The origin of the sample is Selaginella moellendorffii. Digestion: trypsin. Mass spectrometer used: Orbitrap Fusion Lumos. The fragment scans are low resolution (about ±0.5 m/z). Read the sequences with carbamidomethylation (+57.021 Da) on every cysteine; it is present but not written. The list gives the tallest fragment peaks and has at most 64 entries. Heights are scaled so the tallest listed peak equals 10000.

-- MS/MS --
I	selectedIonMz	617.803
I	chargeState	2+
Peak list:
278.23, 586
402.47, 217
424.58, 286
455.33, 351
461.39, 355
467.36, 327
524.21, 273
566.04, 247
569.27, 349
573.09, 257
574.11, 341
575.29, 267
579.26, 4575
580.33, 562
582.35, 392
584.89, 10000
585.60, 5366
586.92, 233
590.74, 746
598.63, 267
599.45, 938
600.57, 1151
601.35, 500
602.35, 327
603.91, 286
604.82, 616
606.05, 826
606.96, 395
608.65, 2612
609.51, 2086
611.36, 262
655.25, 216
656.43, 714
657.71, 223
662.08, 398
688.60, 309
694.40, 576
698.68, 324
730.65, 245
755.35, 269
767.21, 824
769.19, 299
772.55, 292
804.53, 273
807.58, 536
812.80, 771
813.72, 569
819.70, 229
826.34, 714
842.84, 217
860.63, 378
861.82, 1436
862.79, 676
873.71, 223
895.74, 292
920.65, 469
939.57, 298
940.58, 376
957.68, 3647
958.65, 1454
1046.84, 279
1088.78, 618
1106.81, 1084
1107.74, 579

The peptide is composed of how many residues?
Residues: 11.

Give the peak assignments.
y2 +MK 278.23 | y5 +GED 579.26 | y6 +D 694.40 | y7 +L 807.58 | y8 +L 920.65 | y10 +GE 1106.81 | b6 656.43 | b9 +GED 957.68 | b9-H2O 939.57 | b9-NH3 940.58 | precursor-H2O²⁺ 608.65 | y5 M+1 580.33 | b9 M+1 958.65 | y10 M+1 1107.74

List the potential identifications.
KGELLDGEDMK
Confidence: 0.99

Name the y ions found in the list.
y2, y5, y6, y7, y8 and y10.

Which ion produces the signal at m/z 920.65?
m/z: 920.65 | Ion: y8 | Description: the last 8 residues (LLDGEDMK), charge 1+